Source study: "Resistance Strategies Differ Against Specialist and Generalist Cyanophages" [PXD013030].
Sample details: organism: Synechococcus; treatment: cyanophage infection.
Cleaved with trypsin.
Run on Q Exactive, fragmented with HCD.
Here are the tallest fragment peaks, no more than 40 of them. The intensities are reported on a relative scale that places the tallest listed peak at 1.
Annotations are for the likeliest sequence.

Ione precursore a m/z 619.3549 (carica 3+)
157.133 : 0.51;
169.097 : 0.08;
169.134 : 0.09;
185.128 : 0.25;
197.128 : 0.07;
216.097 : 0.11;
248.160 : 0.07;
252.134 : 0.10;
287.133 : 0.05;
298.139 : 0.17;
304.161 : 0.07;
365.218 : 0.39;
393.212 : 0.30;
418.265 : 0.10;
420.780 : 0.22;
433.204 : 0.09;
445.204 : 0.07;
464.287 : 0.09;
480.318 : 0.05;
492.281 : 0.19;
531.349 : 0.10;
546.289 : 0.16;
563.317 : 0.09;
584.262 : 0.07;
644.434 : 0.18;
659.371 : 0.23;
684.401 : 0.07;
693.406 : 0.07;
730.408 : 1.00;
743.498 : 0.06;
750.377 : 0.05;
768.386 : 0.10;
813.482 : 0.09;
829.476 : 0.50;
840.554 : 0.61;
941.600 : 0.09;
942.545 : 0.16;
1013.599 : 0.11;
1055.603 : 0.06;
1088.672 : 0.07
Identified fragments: {"y2": 248.160, "y4": 418.265, "y5": 531.349, "y6": 644.434, "y7": 743.498, "y8": 840.554, "y8^2": 420.780, "y9": 941.600, "y10": 1088.672, "y13^2": 693.406, "b2": 185.128, "b9": 768.386, "y13-H2O^2": 684.401, "b9-H2O": 750.377, "a2": 157.133, "int. TGG": 216.097, "int. TGGA": 287.133, "int. PAE": 298.139, "int. PAEF": 445.204, "int. PVLLG": 480.318}
Proposed sequence: AITGGAPAEFTPVLLGITK [firm]
PTMs: none | Calculated mass: 1855.0455 Da | Mass error: -1.4 ppm | Backbone bonds with an ion: 10 of 18 | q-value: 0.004 | Specificity: one end was not made by the enzyme